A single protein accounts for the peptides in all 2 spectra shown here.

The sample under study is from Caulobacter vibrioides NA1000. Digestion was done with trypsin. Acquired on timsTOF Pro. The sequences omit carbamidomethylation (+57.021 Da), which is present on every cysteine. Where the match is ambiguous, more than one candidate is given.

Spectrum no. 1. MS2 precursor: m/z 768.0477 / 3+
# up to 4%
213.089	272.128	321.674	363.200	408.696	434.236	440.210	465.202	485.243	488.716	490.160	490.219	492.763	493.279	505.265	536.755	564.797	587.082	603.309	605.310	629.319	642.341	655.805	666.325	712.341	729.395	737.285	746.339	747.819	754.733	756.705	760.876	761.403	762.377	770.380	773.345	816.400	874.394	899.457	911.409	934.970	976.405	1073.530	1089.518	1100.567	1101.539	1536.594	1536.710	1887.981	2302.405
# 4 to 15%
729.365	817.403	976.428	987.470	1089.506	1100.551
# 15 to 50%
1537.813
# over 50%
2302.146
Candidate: DALDRSDTLIILCSSHAATSR, 0.90
Matched peaks:
y6^2	321.674
y3	363.200
y8^2	408.696
y4	434.236
b9-H2O^2	485.243
y9^2	488.716
y5	505.265
y10-NH3^2	536.755
y6	642.341
y7-NH3	712.341
y7	729.365
precursor-NH3^3	762.377
b7	773.345
y8	816.400
b8	874.394
b16^2	899.457
b17^2	934.970
y9	976.428
b9	987.470
y10	1089.506
b10	1100.551
y17	1887.981
precursor	2302.146

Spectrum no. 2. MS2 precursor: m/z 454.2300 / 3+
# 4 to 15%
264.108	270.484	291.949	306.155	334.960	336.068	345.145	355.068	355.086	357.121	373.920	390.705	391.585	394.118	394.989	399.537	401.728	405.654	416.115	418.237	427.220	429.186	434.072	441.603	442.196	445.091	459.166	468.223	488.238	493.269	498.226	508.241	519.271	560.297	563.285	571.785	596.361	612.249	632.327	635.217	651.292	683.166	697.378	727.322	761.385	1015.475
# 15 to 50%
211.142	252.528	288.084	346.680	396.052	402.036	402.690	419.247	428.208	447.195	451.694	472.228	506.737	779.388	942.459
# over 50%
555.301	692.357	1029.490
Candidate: AFISYSHHDRK, 0.99
Matched peaks:
y5^2	346.680
y3	418.237
b8^2	472.228
y8-NH3^2	506.737
y4	555.301
y9-NH3^2	563.285
y9^2	571.785
y5	692.357
y6-H2O	761.385
y6	779.388
y7	942.459
y8	1029.490

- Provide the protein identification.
  Tetratricopeptide repeat family protein (CCNA_01479, A0A0H3C7F9).

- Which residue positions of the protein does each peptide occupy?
  AFISYSHHDRK (9-19), DALDRSDTLIILCSSHAATSR (71-91).

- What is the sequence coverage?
  Together they cover 32 out of 687 residues (5%).